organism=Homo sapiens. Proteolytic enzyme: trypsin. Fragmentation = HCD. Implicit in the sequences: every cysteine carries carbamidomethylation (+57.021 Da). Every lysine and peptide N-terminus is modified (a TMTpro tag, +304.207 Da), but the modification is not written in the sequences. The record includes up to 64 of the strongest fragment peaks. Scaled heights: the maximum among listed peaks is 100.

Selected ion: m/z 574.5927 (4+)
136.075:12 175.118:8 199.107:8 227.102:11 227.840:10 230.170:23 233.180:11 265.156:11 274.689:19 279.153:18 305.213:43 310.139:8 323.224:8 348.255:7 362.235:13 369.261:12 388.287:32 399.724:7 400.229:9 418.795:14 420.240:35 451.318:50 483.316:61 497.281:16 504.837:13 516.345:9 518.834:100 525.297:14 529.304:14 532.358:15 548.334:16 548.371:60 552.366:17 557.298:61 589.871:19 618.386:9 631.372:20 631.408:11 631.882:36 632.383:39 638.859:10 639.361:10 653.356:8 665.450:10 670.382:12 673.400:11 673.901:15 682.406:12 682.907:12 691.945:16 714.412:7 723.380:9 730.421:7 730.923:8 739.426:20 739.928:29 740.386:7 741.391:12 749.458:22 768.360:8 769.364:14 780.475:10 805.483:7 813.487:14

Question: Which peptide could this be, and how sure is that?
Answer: {"DHIQN(+0.98)GKLDLTK": "firm, 99%"}

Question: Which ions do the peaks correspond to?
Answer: 279.153 b2(2+), 305.213 cleaved tag, 399.724 b4(2+), 420.240 b1, 451.318 y1, 529.304 a2, 552.366 y2, 557.298 b2, 665.450 y3, 670.382 b3, 691.945 y7(2+), 749.458 y8(2+), 780.475 y4, 813.487 y9(2+)

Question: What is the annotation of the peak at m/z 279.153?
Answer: m/z 279.153 is b2(2+): the first 2 residues (DH), charge 2+.